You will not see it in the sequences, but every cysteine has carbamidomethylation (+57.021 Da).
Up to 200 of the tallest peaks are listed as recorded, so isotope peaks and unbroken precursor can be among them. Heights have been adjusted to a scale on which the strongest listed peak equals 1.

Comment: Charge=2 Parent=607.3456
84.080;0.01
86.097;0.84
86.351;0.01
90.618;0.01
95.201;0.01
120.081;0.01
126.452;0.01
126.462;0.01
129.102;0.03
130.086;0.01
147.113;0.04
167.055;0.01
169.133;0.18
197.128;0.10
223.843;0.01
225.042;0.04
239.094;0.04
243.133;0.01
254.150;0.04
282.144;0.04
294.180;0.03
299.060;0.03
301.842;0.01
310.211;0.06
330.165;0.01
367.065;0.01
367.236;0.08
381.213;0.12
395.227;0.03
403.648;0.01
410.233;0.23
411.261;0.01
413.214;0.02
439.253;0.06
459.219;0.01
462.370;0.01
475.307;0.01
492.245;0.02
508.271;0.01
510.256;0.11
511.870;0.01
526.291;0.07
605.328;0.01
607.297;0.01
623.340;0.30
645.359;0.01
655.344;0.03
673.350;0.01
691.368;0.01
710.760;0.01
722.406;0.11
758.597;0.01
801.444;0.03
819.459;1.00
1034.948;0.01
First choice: LFTTKIDFTK
Conf.: 0.30
Precursor neutral mass: 1212.677 Da
Peak assignments:
147.113,y1
395.227,y3
510.256,y4
623.340,y5
819.459,b7
410.233,b7 2+
129.102,y1-H2O
130.086,y1-NH3
492.245,y4-H2O
605.328,y5-H2O
801.444,b7-H2O
84.080,Imm-K-NH3
86.097,Imm-L/I
120.081,Imm-F

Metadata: The biological material was derived from Sordaria macrospora. Sample conditions: strain: R19027 (wild type); genotype: wild type; genome: PRJNA391581; material: mycelium; time: 7 days; medium: BMM liquid medium; method: trypsin digestion, pH 8. The sample was digested using trypsin.